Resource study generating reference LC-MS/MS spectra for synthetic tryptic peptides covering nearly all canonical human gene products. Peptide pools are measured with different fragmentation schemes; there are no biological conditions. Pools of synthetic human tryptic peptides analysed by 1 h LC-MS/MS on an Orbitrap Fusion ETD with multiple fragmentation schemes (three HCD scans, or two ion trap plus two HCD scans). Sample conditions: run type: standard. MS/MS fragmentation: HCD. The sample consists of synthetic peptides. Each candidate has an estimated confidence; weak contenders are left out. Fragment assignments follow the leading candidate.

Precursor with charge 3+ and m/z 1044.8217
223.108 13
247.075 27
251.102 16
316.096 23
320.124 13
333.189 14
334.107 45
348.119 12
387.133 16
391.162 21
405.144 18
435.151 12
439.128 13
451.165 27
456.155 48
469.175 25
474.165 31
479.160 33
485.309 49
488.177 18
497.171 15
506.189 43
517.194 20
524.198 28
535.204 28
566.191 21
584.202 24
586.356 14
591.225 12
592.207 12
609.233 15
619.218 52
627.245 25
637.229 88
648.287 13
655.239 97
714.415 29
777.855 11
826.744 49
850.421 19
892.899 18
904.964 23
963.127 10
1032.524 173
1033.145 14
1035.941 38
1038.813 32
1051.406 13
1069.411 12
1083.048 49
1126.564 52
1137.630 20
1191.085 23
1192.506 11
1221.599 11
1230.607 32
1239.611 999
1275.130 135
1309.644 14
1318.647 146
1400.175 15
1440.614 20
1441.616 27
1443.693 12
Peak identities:
485.309 y4
586.356 y5
714.415 y7
1137.630 y10
904.964 y16^2
1032.524 y19^2
1083.048 y20^2
1126.564 y21^2
1191.085 y22^2
1239.611 y23^2
1275.130 y24^2
1318.647 y25^2
1400.175 y26^2
1443.693 y27^2
247.075 b2
334.107 b3
497.171 b4
584.202 b5
655.239 b6
1069.411 b10
1230.607 y23-18^2
1309.644 y25-18^2
316.096 b3-18
479.160 b4-18
566.191 b5-18
637.229 b6-18
1051.406 b10-18
469.175 a4
627.245 a6
1038.813 p-18^3
223.108 internal SY-28
251.102 internal SY
Peptide matches:
  MDSYSAPESTPSASSRPEDYFIGATPLQK (confidence 99%)
Mods: none; Precursor error: +1.2 ppm; Bond coverage: 14 of 28